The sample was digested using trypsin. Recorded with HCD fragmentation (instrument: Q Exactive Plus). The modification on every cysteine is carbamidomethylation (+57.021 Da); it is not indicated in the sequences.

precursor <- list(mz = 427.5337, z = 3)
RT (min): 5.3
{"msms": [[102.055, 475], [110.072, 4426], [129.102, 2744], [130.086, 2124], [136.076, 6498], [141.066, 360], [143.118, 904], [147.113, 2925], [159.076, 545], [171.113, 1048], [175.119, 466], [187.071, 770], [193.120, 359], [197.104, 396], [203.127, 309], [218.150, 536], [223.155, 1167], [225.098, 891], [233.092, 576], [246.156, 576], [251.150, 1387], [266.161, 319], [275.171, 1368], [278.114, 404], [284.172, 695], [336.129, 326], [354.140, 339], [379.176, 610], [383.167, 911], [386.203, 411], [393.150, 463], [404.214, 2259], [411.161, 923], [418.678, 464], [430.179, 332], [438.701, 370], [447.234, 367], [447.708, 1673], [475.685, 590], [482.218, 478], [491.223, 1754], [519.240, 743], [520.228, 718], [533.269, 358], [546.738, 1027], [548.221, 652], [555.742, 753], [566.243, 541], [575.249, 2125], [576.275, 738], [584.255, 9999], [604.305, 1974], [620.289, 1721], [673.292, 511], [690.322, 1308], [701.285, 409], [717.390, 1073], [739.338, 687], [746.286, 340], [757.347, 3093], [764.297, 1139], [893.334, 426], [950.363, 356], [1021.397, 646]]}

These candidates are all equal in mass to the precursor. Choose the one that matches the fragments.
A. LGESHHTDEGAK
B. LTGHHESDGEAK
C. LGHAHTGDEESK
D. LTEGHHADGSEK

Selected: A, LGESHHTDEGAK.

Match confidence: 99%
Peaks accounted for:
* 147.11 = y1
* 218.15 = y2
* 275.17 = y3
* 404.21 = y4
* 519.24 = y5
* 620.29 = y6
* 757.35 = y7
* 379.18 = y7++
* 447.71 = y8++
* 491.22 = y9++
* 555.74 = y10++
* 584.26 = y11++
* 171.11 = b2
* 129.10 = y1-H2O
* 130.09 = y1-NH3
* 386.20 = y4-H2O
* 739.34 = y7-H2O
* 438.70 = y8-H2O++
* 482.22 = y9-H2O++
* 546.74 = y10-H2O++
* 575.25 = y11-H2O++
* 143.12 = a2
* 159.08 = GE-CO internal
* 187.07 = GE internal
* 197.10 = SH-CO internal
* 225.10 = SH internal
* 336.13 = ESH-H2O internal
* 354.14 = ESH internal
* 411.16 = GESH internal
* 102.06 = imm E
* 110.07 = imm H